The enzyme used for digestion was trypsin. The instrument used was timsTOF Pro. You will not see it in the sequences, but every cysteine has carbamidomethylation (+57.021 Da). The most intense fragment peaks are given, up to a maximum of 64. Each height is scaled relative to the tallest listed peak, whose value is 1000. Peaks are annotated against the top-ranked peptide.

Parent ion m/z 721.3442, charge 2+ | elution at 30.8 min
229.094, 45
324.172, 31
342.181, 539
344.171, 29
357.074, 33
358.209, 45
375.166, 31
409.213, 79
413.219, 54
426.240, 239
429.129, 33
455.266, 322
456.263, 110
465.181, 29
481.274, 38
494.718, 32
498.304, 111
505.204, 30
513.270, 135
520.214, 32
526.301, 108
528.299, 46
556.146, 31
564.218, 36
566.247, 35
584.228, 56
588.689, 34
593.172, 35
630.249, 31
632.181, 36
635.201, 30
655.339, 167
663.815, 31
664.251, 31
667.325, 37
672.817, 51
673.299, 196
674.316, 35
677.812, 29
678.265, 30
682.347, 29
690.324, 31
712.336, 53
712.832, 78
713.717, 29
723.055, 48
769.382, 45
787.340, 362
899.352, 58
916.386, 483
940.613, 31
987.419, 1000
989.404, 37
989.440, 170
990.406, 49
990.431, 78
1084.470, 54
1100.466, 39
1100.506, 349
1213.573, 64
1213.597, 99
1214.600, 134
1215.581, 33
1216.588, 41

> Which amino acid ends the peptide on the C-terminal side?
Arginine (R).

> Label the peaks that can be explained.
229.094 -> b2 | 324.172 -> b3-H2O | 342.181 -> b3 | 358.209 -> int. MLL | 409.213 -> y4-NH3 | 426.240 -> y4 | 455.266 -> b4 | 498.304 -> a5 | 513.270 -> y5 | 526.301 -> b5 | 655.339 -> b6 | 663.815 -> y12-H2O++ | 672.817 -> y12++ | 673.299 -> y6 | 712.336 -> p-H2O++ | 712.832 -> p-NH3++ | 769.382 -> b7 | 787.340 -> y7 | 899.352 -> y8-NH3 | 916.386 -> y8 | 987.419 -> y9 | 1100.506 -> y10 | 1213.597 -> y11 | 1214.600 -> y11 13C

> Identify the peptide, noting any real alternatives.
PMLLAENCSPGPR 99%

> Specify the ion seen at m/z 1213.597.
The ion y11 gives the peak at m/z 1213.597; it corresponds to the last 11 residues (LLAENCSPGPR), charge 1+.

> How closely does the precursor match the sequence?
m/z calculated: 721.3500. Resulting error: -8.0 ppm.

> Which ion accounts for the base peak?
m/z 987.419 is labelled y9, which refers to the last 9 residues (AENCSPGPR), charge 1+.